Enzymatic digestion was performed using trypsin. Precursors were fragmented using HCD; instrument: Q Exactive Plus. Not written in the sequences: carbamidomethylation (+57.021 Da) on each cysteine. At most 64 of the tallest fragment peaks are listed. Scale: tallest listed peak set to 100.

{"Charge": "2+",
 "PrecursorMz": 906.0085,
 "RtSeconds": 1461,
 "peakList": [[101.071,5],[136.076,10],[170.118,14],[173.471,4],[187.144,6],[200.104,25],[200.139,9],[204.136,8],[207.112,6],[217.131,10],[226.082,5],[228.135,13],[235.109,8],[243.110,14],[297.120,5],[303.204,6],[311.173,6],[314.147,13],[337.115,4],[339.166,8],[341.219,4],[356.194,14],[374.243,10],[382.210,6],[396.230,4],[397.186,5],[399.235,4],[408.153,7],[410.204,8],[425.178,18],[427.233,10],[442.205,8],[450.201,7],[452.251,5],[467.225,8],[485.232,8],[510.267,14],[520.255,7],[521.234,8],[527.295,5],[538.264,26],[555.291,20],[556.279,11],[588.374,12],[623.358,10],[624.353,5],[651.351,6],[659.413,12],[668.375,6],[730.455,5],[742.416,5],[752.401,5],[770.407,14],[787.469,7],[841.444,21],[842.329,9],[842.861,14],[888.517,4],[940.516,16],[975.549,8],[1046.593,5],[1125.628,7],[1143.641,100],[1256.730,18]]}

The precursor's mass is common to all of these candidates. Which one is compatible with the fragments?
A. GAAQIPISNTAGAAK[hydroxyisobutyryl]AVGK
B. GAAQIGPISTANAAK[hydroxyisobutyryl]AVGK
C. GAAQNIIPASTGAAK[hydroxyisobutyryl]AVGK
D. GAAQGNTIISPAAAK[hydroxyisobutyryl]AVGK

Best fit: C
b and y ions with a match: 9 for A, 8 for B, 16 for C and 8 for D.

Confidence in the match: 0.90
Annotation: 1143.641 y12, 538.264 b6-NH3, 200.104 b3, 555.291 b6, 1256.730 y13, 425.178 b5-NH3, 356.194 internal QNI, 243.110 internal QN, 314.147 internal AQN, 228.135 internal NI, 659.413 y6, 588.374 y5, 374.243 y4, 427.233 internal AQNI, 200.139 internal NI-CO, 204.136 y2, 442.205 b5, 975.549 y10, 787.469 y8, 1125.628 y12-H2O, 303.204 y3, 651.351 b7-NH3, 668.375 b7, 101.071 a2, 527.295 a6, 1046.593 y11, 730.455 y7, 888.517 y9, 341.219 internal NII